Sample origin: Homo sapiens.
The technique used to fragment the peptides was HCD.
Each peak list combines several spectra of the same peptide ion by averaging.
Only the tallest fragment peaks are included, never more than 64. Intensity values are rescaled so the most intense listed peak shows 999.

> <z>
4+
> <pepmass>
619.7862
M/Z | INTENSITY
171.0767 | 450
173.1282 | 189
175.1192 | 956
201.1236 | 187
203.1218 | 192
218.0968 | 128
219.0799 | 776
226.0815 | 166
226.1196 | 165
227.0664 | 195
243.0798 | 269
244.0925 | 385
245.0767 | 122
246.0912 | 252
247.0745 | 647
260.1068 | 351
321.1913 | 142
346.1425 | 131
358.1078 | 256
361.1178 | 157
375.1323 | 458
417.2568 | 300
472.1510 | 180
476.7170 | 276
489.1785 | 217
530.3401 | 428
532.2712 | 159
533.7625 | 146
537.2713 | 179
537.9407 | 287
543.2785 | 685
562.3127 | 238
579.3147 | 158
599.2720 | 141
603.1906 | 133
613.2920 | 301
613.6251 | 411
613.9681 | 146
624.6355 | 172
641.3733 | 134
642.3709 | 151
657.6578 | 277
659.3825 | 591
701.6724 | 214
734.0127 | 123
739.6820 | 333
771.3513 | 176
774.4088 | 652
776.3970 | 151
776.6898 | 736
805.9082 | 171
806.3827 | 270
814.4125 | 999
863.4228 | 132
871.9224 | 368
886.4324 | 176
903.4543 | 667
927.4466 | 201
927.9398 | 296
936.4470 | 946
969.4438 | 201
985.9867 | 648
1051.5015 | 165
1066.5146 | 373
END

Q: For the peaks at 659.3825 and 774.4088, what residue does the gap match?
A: Spacing 115.0263 -> aspartate (D), residue mass 115.0269.

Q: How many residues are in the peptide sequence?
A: Peptide length = 19 residues.

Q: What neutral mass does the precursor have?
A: Computed: 2475.116 Da. Method: (m/z − 1.00728) × 4.

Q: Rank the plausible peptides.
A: MQDMVEDYRNKYEDEINKR
Probability correct: 0.99

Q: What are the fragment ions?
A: 175.12 y1, 219.08 internal DM-CO, 227.07 internal ED-H2O, 243.08 b2-NH3, 244.09 internal QD, 245.08 internal ED, 247.07 internal DM, 260.11 b2, 321.19 y5-H2O²⁺, 346.14 internal DMV, 358.11 b3-NH3, 375.13 b3, 417.26 y3, 530.34 y4, 533.76 y8²⁺, 543.28 y12³⁺, 562.31 internal YRNK, 624.64 y14³⁺, 641.37 y5-H2O, 657.66 y15³⁺, 659.38 y5, 739.68 y17³⁺, 774.41 y6, 805.91 y12-NH3²⁺, 814.41 y12²⁺, 871.92 y13²⁺, 886.43 y7-NH3, 903.45 y7, 927.45 y14-H2O²⁺, 927.94 y14-NH3²⁺, 936.45 y14²⁺, 985.99 y15²⁺, 1051.50 y16²⁺, 1066.51 y8